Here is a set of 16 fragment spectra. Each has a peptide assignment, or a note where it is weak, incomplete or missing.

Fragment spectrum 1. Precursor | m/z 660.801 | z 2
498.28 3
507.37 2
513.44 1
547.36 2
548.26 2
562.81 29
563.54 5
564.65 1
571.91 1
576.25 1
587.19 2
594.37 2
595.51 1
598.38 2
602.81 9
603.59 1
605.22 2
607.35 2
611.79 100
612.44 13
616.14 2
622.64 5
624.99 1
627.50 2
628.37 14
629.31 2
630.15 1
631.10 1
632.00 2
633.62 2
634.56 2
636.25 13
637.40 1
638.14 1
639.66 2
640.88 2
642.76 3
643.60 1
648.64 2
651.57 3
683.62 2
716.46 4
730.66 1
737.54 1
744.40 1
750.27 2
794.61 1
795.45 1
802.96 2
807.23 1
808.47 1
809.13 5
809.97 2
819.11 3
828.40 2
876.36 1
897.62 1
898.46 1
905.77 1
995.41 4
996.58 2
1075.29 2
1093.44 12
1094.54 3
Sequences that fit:
* KVPS(ph)LSSLS(ph)SR [low]
* KVPS(ph)LSSLSS(ph)R [low]
* KVPS(ph)LSS(ph)LSSR [very low]
Too few site-determining ions to place the modification firmly.
Fragment ions, assuming the first: 611.79 is prec-98^2, 1093.44 is y9, 716.46 is y6, 995.41 is y9-98, 498.28 is y9-98^2, 547.36 is y9^2, 605.22 is b5, 594.37 is b6-98, 996.58 is y9-98 M+1

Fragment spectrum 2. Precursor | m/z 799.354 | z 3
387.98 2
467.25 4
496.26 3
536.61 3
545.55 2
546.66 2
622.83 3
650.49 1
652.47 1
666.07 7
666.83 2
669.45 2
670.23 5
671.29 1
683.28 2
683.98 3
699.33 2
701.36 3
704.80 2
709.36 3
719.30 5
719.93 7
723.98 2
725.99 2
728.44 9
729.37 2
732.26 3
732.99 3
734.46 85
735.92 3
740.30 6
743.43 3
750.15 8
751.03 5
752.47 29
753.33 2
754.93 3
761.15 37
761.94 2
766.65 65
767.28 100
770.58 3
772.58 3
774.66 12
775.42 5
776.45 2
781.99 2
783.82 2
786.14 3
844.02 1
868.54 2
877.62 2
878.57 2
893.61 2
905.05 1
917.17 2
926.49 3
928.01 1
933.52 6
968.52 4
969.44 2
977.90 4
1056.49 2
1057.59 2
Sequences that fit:
* (ac)-MELES(ph)T(ph)SNGRRPPPPAEIGR [low]
* (ac)-MELES(ph)TS(ph)NGRRPPPPAEIGR [very low]
* (ac)-MELEST(ph)S(ph)NGRRPPPPAEIGR [very low]
Too few site-determining ions to place the modification firmly.
Fragment ions, assuming the first: 766.65 is prec-98^3, 752.47 is y14^2, 933.52 is y9, 683.28 is b11-98^2

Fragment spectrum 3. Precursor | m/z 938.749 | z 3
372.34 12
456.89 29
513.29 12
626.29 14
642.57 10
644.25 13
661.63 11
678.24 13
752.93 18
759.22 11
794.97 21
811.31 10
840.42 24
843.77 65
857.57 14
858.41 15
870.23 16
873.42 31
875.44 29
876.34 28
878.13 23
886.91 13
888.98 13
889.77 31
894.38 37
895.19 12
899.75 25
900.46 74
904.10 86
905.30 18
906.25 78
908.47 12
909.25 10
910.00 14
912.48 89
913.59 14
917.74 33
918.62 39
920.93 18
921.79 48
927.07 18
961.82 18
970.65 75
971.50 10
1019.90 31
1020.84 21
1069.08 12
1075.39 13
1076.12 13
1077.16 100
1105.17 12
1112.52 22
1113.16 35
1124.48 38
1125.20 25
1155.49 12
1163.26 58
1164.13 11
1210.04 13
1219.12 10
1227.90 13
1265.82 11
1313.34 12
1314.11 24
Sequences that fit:
* TSGDETANVSS(ph)PSM(ox)AEELPEQSVPKK [medium]
* TSGDETANVS(ph)SPSM(ox)AEELPEQSVPKK [very low]
Too few site-determining ions to place the modification firmly.
Fragment ions, assuming the first: 1077.16 is y19^2, 912.48 is y8, 906.25 is prec-98^3, 970.65 is y17^2, 843.77 is y15^2, 1163.26 is y21^2, 921.79 is y17-98^2, 1019.90 is y18^2, 875.44 is b9, 456.89 is y8^2, 878.13 is y16-98^2, 1112.52 is y20^2 or b11-17, 794.97 is y14^2, 927.07 is y16^2, 858.41 is b9-17, 913.59 is y8 M+1, 1227.90 is y22^2, 644.25 is b7-18, 372.34 is y3, 513.29 is y9^2, 759.22 is b8-17, 642.57 is y11^2

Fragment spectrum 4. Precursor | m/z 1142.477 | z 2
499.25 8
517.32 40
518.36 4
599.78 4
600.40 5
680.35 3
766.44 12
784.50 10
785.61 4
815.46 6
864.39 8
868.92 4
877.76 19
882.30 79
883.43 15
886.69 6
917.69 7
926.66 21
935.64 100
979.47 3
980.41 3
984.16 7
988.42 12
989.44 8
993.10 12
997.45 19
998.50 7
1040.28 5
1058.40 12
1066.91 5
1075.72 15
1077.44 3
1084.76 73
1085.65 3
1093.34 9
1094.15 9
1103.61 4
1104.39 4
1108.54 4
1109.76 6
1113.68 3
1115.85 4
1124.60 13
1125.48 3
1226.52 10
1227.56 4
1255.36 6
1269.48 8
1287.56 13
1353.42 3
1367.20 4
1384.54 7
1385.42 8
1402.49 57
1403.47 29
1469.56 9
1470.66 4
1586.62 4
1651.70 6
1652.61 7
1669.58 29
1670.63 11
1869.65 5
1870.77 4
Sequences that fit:
* VSIDPSSENETQDPST(ph)PGESK [medium]
* VSIDPSSENETQDPSTPGES(ph)K [very low]
* VSIDPSSENETQDPS(ph)TPGESK [very low]
Too few site-determining ions to place the modification firmly.
Fragment ions, assuming the first: 935.64 is y17^2, 882.30 is y8, 1402.49 is b13, 517.32 is y5, 1669.58 is b16-98, 1403.47 is b13 M+1, 877.76 is y16-18^2, 997.45 is y9, 883.43 is y8 M+1, 1287.56 is b12, 993.10 is y18^2, 1058.40 is b10, 1670.63 is b16-98 M+1, 1226.52 is y11, 784.50 is y8-98, 1469.56 is y13, 499.25 is y5-18, 864.39 is y8-18, 1269.48 is b12-18, 1384.54 is b13-18, 998.50 is y9 M+1, 815.46 is b8, 1869.65 is y17, 600.40 is y6-98, 1870.77 is y17 M+1, 1227.56 is y11 M+1, 785.61 is y8-98 M+1, 518.36 is y5 M+1, 1470.66 is y13 M+1, 1586.62 is b15, 680.35 is y6-18, 979.47 is y9-18

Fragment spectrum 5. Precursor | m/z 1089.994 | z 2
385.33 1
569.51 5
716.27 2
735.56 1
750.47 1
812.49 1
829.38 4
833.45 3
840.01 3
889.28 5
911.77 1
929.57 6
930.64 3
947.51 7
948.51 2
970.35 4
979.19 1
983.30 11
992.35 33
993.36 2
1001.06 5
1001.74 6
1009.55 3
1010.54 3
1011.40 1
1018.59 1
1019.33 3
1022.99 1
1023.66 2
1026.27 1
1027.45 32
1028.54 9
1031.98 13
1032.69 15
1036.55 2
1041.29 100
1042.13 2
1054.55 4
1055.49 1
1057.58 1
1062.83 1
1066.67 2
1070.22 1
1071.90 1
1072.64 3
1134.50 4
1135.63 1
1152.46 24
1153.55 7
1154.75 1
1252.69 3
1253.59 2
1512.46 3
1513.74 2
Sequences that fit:
* (ac)-ASSDKQTS(ph)PKPPPS(ph)PSPLR [medium]
* (ac)-ASSDKQTS(ph)PKPPPSPS(ph)PLR [very low]
* (ac)-ASS(ph)DKQTSPKPPPS(ph)PSPLR [very low]
Too few site-determining ions to place the modification firmly.
Fragment ions, assuming the first: 1041.29 is prec-98^2, 1027.45 is y9, 1152.46 is b10, 1028.54 is y9 M+1, 1153.55 is b10 M+1, 929.57 is y9-98, 569.51 is y5, 1134.50 is b10-18, 1054.55 is b10-98, 829.38 is b8-98, 1010.54 is y9-17, 833.45 is y7, 840.01 is y15-98^2, 1252.69 is y11, 1009.55 is y9-18, 1253.59 is y11 M+1, 1154.75 is y11-98, 735.56 is y7-98, 1057.58 is y10-98, 1055.49 is b10-98 M+1, 1011.40 is y9-17 M+1

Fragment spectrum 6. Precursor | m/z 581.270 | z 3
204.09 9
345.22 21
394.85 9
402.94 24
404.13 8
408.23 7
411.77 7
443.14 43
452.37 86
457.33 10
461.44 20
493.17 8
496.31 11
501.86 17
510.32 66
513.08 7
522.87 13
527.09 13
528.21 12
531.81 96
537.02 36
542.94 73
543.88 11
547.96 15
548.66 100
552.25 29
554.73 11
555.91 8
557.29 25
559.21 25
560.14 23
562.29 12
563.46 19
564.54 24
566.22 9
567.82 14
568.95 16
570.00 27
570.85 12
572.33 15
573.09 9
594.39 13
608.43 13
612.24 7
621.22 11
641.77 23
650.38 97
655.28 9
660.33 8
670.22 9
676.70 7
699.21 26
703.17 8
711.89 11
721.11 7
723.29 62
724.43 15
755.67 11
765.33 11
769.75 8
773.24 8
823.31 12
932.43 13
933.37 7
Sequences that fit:
* GRSSS(ph)PPGNVDGFSIGK [low]
* GRS(ph)SSPPGNVDGFSIGK [very low]
* GRSS(ph)SPPGNVDGFSIGK [very low]
Too few site-determining ions to place the modification firmly.
Fragment ions, assuming the first: 548.66 is prec-98^3, 510.32 is b10^2, 723.29 is y7, 461.44 is b10-98^2, 724.43 is y7 M+1, 567.82 is b11^2, 594.39 is y12^2, 608.43 is y6, 765.33 is y15^2, 204.09 is y2, 394.85 is b8-18^2, 769.75 is b15^2

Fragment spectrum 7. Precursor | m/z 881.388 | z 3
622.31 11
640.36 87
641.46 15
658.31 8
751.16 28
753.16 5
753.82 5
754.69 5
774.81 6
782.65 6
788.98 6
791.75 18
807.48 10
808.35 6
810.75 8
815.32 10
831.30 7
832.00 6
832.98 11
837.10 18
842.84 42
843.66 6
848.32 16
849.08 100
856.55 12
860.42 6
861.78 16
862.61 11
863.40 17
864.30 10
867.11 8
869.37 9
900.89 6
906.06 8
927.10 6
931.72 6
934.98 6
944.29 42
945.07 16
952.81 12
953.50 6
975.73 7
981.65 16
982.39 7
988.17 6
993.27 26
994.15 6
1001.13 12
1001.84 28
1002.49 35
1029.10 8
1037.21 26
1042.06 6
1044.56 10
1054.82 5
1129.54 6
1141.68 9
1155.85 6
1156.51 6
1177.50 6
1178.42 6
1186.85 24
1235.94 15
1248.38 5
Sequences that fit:
* TADS(ph)DGESGEIKFEDNNLPPLGEK [medium]
* T(ph)ADSDGESGEIKFEDNNLPPLGEK [very low]
* TADSDGES(ph)GEIKFEDNNLPPLGEK [very low]
Too few site-determining ions to place the modification firmly.
Fragment ions, assuming the first: 849.08 is prec-98^3, 640.36 is y6, 944.29 is y17^2, 751.16 is y13^2, 1001.84 is b18^2 or b19-98^2, 1037.21 is y19^2, 981.65 is y9, 1235.94 is y22^2, 641.46 is y6 M+1, 952.81 is b18-98^2, 622.31 is y6-18, 807.48 is y14^2, 658.31 is b7-98, 831.30 is b15^2, 782.65 is b15-98^2

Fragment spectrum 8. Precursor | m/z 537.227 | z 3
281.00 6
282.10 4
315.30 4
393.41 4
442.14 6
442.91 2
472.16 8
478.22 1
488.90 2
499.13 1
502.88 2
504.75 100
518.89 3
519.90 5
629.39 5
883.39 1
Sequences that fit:
* GRNYS(ph)RS(ph)PPPYR [low]
* GRNY(ph)SRS(ph)PPPYR [very low]
Too few site-determining ions to place the modification firmly.
Fragment ions, assuming the first: 504.75 is prec-98^3, 442.14 is b7-98^2, 281.00 is b5-98^2, 629.39 is y5, 315.30 is y5^2, 883.39 is b7-98

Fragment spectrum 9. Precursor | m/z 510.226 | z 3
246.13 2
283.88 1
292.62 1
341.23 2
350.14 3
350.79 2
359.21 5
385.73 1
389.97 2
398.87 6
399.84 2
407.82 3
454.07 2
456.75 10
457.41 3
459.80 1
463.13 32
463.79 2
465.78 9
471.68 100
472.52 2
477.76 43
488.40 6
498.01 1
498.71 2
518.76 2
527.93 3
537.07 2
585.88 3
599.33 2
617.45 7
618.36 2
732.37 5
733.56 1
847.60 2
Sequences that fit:
* RKETS(ph)DDEELAR [medium]
* RKET(ph)SDDEELAR [very low]
Too few site-determining ions to place the modification firmly.
Fragment ions, assuming the first: 477.76 is prec-98^3, 456.75 is b7^2, 617.45 is y5, 488.40 is y4, 359.21 is y3, 732.37 is y6, 407.82 is b7-98^2, 350.14 is b6-98^2, 585.88 is b9^2, 341.23 is y3-18, 618.36 is y5 M+1, 599.33 is y5-18, 733.56 is y6 M+1

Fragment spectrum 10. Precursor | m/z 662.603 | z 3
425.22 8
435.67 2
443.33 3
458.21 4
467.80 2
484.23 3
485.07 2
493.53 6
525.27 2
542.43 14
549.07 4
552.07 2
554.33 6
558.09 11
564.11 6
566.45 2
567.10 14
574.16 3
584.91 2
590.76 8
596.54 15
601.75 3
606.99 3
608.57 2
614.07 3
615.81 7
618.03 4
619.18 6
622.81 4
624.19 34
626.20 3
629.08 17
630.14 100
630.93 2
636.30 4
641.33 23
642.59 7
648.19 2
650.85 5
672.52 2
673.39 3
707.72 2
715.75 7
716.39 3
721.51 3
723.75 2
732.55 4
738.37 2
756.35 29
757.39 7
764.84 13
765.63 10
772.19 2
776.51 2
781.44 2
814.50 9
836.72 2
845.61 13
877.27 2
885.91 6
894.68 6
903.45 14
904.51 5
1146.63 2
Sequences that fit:
* TPC(cam)VSKS(ph)QDFDSEYSR [fairly high]
* TPC(cam)VS(ph)KSQDFDSEYSR [very low]
Too few site-determining ions to place the modification firmly.
Chemical formula: C79H121N22O34PS
Monoisotopic mass: 1984.7874 Da
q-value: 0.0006
Fragment ions, assuming the first: 630.14 is prec-98^3, 624.19 is b11-98^2, 756.35 is y6, 641.33 is y5, 629.08 is y15^3, 596.54 is y15-98^3 or y14^3, 567.10 is b10-98^2, 542.43 is b9^2, 903.45 is y7, 845.61 is y14-98^2, 764.84 is y12^2, 814.50 is y13^2, 425.22 is y3, 590.76 is y14-18^3, 615.81 is b10^2, 757.39 is y6 M+1, 493.53 is b9-98^2, 554.33 is y4, 904.51 is y7 M+1, 458.21 is b4, 732.55 is b13-98^2, 721.51 is y11^2, 781.44 is b13^2, 672.52 is y11-98^2, 435.67 is b8-98^2

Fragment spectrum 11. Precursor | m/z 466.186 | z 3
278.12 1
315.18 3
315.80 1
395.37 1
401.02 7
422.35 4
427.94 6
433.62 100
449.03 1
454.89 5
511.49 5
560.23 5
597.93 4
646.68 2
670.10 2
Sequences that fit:
* NYS(ph)RS(ph)PPPYR [fairly high]
Chemical formula: C55H83N17O22P2
Monoisotopic mass: 1395.5374 Da
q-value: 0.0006
Fragment ions: 433.62 is prec-98^3, 560.23 is y8^2, 511.49 is y8-98^2, 315.18 is y5^2, 670.10 is b5-98, 278.12 is b2

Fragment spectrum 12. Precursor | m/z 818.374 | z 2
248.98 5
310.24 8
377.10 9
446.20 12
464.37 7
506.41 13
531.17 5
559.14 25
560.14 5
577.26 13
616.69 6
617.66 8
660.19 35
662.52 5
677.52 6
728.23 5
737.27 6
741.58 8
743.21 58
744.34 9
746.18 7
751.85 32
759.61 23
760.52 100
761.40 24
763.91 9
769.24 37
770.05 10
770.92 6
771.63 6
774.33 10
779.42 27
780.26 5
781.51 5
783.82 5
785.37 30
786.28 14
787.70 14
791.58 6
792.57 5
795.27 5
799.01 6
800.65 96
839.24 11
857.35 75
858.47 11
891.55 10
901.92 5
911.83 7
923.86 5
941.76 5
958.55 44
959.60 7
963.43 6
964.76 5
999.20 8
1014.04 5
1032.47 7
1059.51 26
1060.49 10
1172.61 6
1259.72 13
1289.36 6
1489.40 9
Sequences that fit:
* (pyro)-QHQSLTTPSS(ph)PVYK [high]
Chemical formula: C69H107N18O26P
Monoisotopic mass: 1634.7342 Da
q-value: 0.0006
Fragment ions: 760.52 is y6, 857.35 is y7, 958.55 is y8, 769.24 is prec-98^2, 660.19 is b6-18, 779.42 is b7, 1059.51 is y9, 559.14 is b5-18, 759.61 is y7-98, 577.26 is b5, 1259.72 is y11, 506.41 is y4, 446.20 is b4-18, 1060.49 is y9 M+1, 377.10 is b3, 310.24 is y2, 1032.47 is b10-98, 464.37 is b4, 959.60 is y8 M+1, 963.43 is b9, 1172.61 is y10, 662.52 is y6-98, 780.26 is b7 M+1, 560.14 is b5-18 M+1, 248.98 is b2

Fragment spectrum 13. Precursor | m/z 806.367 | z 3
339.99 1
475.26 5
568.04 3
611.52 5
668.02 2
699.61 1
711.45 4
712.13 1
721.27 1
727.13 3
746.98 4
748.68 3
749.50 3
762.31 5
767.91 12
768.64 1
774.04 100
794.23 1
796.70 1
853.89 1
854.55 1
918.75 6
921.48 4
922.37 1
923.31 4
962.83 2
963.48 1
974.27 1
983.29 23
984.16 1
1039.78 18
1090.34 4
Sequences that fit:
* S(ph)ATIEEDVASISGRPFSDPGSSK [fairly high]
* SAT(ph)IEEDVASISGRPFSDPGSSK [very low]
Too few site-determining ions to place the modification firmly.
Chemical formula: C98H158N27O42P
Monoisotopic mass: 2416.0795 Da
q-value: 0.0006
Fragment ions, assuming the first: 774.04 is prec-98^3, 983.29 is y19^2, 1039.78 is y20^2, 918.75 is y18^2, 475.26 is y5, 611.52 is y12^2, 1090.34 is y21^2, 921.48 is y9, 923.31 is b18-98^2, 746.98 is y15^2, 568.04 is y11^2, 727.13 is y21^3, 922.37 is y9 M+1

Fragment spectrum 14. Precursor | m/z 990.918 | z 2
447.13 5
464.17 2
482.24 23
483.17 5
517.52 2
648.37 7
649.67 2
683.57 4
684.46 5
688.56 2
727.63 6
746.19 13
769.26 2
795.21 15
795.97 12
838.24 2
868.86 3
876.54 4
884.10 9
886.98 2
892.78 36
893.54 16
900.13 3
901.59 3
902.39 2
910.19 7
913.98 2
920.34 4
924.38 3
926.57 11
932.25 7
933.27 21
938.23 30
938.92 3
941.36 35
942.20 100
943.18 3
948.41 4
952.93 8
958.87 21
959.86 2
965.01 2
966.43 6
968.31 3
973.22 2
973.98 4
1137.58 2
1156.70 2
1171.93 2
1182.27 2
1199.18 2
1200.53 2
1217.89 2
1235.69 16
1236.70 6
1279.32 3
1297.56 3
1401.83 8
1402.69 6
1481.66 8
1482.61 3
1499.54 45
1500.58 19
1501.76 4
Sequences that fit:
* AHGTDPS(ph)PPM(ox)S(ph)PILGATR [high]
Chemical formula: C77H127N23O32P2S
Monoisotopic mass: 1979.8213 Da
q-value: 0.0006
Fragment ions: 942.20 is prec-98^2, 1499.54 is y13, 482.24 is b5, 1500.58 is y13 M+1, 1235.69 is y11, 746.19 is b7, 1481.66 is y13-18, 1401.83 is y13-98, 648.37 is b7-98, 1236.70 is y11 M+1, 727.63 is y7, 483.17 is b5 M+1, 876.54 is y8-18, 1137.58 is y11-98, 464.17 is b5-18, 517.52 is y5

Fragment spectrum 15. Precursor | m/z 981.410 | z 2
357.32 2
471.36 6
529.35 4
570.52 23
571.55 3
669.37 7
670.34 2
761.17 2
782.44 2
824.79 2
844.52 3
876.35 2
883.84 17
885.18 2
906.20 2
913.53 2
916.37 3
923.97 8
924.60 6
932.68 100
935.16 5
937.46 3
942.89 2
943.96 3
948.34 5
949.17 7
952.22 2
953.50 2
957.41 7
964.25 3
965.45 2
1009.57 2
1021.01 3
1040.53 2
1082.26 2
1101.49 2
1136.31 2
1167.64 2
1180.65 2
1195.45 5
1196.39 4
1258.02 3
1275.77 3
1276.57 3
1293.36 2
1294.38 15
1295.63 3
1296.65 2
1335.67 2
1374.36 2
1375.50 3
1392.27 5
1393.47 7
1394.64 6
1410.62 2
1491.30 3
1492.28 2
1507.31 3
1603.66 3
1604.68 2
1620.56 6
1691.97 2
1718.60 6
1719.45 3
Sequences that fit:
* SAGES(ph)DS(ph)QEELVVNIPK [medium]
* S(ph)AGESDS(ph)QEELVVNIPK [very low]
Too few site-determining ions to place the modification firmly.
Fragment ions, assuming the first: 932.68 is prec-98^2, 570.52 is y5, 1294.38 is b12-98, 1393.47 is b13-98, 669.37 is y6, 1394.64 is b13-98 M+1, 471.36 is y4, 1718.60 is b15, 1620.56 is b15-98, 1392.27 is b12, 1195.45 is b11-98, 1196.39 is b11-98 M+1, 529.35 is b6-98, 571.55 is y5 M+1, 1375.50 is b12-17, 1491.30 is b13, 1719.45 is b15 M+1, 1082.26 is b10-98, 782.44 is y7, 1293.36 is b11, 1374.36 is b12-18, 670.34 is y6 M+1, 1492.28 is b13 M+1, 357.32 is y3, 1335.67 is y11

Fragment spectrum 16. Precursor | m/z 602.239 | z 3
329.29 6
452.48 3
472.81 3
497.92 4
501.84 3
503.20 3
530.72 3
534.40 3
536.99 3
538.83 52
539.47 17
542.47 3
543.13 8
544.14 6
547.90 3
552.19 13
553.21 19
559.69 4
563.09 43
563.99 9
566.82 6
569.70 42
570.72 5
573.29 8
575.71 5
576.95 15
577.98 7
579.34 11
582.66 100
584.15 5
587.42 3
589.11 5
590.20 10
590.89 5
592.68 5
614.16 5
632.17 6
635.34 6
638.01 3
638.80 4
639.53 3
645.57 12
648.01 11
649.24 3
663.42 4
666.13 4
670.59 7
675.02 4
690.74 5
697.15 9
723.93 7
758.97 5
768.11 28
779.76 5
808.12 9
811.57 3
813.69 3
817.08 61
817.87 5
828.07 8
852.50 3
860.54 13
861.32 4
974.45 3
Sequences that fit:
* TAGES(ph)DHS(ph)DLEASVVK [fairly high]
Chemical formula: C67H111N19O35P2
Monoisotopic mass: 1803.6965 Da
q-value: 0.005
Fragment ions: 582.66 is y10^2, 817.08 is y14^2, 569.70 is prec-98^3, 768.11 is y14-98^2, 860.54 is y8, 543.13 is b6-98, 723.93 is y12^2, 503.20 is y5

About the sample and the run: Origin (species): Arabidopsis thaliana. The sample was digested using trypsin. Instrument = LTQ Orbitrap. Expect fragment mass errors of up to 0.5 m/z.